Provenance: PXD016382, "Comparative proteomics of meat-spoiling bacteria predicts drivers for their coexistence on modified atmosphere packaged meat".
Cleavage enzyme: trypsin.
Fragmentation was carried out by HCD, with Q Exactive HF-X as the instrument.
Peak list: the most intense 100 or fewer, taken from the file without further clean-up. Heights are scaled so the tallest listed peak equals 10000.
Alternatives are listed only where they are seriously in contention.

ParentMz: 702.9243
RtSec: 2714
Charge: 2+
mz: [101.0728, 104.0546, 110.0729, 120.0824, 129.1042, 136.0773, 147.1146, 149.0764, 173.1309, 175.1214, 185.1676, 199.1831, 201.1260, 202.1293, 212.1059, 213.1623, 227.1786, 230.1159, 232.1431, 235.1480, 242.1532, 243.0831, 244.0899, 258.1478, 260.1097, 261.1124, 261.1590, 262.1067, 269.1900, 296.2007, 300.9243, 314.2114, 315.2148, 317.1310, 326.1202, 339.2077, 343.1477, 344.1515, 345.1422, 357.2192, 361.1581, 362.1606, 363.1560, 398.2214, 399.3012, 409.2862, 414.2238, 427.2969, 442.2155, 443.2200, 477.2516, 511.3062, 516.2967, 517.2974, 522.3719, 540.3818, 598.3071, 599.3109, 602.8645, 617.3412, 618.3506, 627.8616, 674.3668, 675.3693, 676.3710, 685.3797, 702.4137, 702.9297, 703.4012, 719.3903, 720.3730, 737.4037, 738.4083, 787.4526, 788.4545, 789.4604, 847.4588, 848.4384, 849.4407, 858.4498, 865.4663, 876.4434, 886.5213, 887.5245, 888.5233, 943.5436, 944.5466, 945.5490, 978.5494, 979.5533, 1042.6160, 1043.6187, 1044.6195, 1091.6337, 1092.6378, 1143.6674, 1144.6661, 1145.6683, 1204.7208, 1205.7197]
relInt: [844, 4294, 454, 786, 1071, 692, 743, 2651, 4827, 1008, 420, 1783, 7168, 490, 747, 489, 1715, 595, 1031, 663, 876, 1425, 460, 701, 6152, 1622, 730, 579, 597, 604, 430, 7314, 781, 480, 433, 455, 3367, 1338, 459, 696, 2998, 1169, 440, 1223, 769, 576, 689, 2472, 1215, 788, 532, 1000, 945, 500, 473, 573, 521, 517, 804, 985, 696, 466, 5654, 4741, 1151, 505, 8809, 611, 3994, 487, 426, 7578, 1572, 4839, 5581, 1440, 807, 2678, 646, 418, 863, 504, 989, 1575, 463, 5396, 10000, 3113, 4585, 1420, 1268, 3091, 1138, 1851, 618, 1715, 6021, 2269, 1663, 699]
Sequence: TVLILQPELHNK [high]
Modifications: none; Molecular formula: C64H109N17O18; Calculated monoisotopic mass: 1403.8136 Da; Matched intensity: 33%; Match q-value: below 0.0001; Observed mass: 1403.834 Da; Residues the ladder does not order: T1-V2, P7-E8
Annotated peaks:
- 101.0728: imm Q
- 110.0729: imm H
- 129.1042: y1-H2O
- 147.1146: y1
- 173.1309: a2
- 201.1260: b2
- 202.1293: b2 M+1
- 261.1590: y2
- 296.2007: b3-H2O
- 314.2114: b3
- 315.2148: b3 M+1
- 339.2077: internal LQP
- 398.2214: y3
- 399.3012: a4
- 409.2862: b4-H2O
- 427.2969: b4
- 477.2516: internal PELH
- 511.3062: y4
- 522.3719: b5-H2O
- 540.3818: b5
- 602.8645: y10²⁺
- 719.3903: y6-H2O
- 720.3730: y6-NH3
- 737.4037: y6
- 738.4083: y6 M+1
- 847.4588: y7-H2O
- 848.4384: y7-NH3
- 849.4407: y7-NH3 M+1
- 865.4663: y7
- 978.5494: y8
- 979.5533: y8 M+1
- 1091.6337: y9
- 1092.6378: y9 M+1
- 1204.7208: y10
- 1205.7197: y10 M+1
Further peaks fit a co-eluting peptide: MQTVGVIGTGNIGR, charge 2, m/z 701.89; its peaks: y1 175.1214, y2 232.1431, b2 260.1097, b3 361.1581, y5 516.2967, y6 617.3412, y7 674.3668, y8 787.4526, y9 886.5213, y10 943.5436, y11 1042.6160, y12 1143.6674